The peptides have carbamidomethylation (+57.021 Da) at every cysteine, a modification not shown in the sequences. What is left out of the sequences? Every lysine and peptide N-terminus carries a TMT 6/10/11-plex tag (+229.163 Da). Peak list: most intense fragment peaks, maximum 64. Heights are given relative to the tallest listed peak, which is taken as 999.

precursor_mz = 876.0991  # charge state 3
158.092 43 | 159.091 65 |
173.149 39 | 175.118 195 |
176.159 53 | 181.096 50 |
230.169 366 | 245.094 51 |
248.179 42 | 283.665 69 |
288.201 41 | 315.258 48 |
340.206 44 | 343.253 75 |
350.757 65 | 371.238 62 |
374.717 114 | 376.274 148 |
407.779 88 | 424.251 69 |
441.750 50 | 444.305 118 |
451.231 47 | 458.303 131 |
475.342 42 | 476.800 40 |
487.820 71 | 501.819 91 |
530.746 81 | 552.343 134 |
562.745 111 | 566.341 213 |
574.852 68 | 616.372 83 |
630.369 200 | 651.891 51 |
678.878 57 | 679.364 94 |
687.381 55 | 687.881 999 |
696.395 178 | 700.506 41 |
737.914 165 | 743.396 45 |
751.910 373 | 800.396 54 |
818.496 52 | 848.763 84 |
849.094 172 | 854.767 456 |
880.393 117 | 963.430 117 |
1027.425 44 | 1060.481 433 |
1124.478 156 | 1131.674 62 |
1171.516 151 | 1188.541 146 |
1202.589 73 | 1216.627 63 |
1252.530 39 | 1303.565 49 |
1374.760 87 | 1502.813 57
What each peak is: y1-NH3 (158.092), imm W (159.091), y1 (175.118), whole tag (230.169), y2 (288.201), a1 (315.258), b1 (343.253), b2^2 (350.757), y3-CH4SO (371.238), b3^2 (407.779), b4^2 (458.303), b5^2 (501.819), y9-CH4SO^2 (530.746), y9^2 (562.745), b6^2 (566.341), b7^2 (630.369), b8-H2O^2 (678.878), b8-NH3^2 (679.364), b8^2 (687.881), b2 (700.506), b9-NH3^2 (743.396), b9^2 (751.910), y7-CH4SO (800.396), p-CH4SO^3 (854.767), y8-CH4SO (963.430), y8 (1027.425), y9-CH4SO (1060.481), y9 (1124.478), b6 (1131.674), y10-CH4SO (1188.541), y10 (1252.530), y11-CH4SO (1303.565), b8 (1374.760), b9 (1502.813)
Putative peptide: LKNTSEQDQPM(+31.99)GGWEM(+15.99)IR
Estimated probability: 50%
Other possibilities: LKNTSEQDQPMGGW(+31.99)EM(+15.99)IR, 25%; LKNTSEQDQPM(+31.99)GGW(+15.99)EMIR, 10%
The doubt is over which residue is modified.
Source protein: Lamin-B1 (Lmnb1, P14733); Protein positions: 457-474; Species: Mus musculus

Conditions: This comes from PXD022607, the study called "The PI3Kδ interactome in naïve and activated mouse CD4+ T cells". The sample analysed here came from Mus musculus. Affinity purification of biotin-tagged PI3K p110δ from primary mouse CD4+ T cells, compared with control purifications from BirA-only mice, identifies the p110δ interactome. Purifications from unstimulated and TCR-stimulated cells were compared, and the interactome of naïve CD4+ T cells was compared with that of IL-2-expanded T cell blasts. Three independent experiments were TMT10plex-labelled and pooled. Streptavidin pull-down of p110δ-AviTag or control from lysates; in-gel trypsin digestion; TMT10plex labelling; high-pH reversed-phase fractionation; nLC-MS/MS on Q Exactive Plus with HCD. Sample details: material: CD4+ T cell blasts; extract: streptavidin affinity purification; mixed: p110δ-AviTag vs control pull-down, unstimulated vs TCR-stimulated. Protease: trypsin. Instrument: Q Exactive Plus, HCD.